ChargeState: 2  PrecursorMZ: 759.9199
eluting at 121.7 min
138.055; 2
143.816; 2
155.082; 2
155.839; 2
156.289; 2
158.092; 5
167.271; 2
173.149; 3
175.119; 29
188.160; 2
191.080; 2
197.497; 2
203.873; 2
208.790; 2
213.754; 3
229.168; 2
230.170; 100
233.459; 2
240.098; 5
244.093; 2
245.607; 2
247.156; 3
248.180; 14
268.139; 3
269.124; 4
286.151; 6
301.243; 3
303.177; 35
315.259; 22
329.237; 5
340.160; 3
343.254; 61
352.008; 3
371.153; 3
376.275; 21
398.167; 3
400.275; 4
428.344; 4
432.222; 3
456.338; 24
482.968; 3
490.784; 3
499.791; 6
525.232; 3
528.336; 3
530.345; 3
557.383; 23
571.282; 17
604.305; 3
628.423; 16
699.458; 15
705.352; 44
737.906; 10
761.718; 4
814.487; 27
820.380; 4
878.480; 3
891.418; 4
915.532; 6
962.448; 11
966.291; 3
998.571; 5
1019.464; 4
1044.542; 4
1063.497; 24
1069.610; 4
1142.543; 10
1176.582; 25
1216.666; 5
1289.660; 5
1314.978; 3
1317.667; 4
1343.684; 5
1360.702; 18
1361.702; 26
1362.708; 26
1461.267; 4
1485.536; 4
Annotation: [(175.119, "y1"), (303.177, "y2"), (432.222, "y3"), (604.305, "y5"), (705.352, "y6"), (820.380, "y7"), (891.418, "y8"), (962.448, "y9"), (1063.497, "y10"), (1176.582, "y11"), (343.254, "b1"), (456.338, "b2"), (557.383, "b3"), (628.423, "b4"), (699.458, "b5"), (814.487, "b6"), (915.532, "b7"), (1216.666, "b10"), (158.092, "y1-NH3"), (286.151, "y2-NH3"), (998.571, "b8-H2O"), (1069.610, "b9-H2O"), (315.259, "a1"), (428.344, "a2"), (230.170, "intact tag")]
Proposed peptide: [+229.1629]-LITAADTTAEQR, probability 99%
Mods: a TMT 6/10/11-plex tag on the N-terminus
Molecular formula: C61[13C]4H112N17[15N]O23
Calculated monoisotopic mass: 1517.8252 Da
Mass error: +0.0 ppm
Matched intensity: 64%
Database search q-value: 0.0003
Source protein: DNA methyltransferase 1-associated protein 1 (DMAP1, Q9NPF5)
Location: 271-282
Observed mass: 1517.825 Da
Stretches of unproven order: T8-A9

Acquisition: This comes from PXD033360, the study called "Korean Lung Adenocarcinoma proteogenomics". Sample origin: Homo sapiens. Recorded for this sample: material: lung tissue; clinical group: never-smoker lung adenocarcinoma without EGFR or ALK alteration; extract: tryptic peptides, high-pH reversed-phase fraction, global proteome; fraction: 18. Proteins were digested with trypsin. Run on Q Exactive, fragmented with HCD.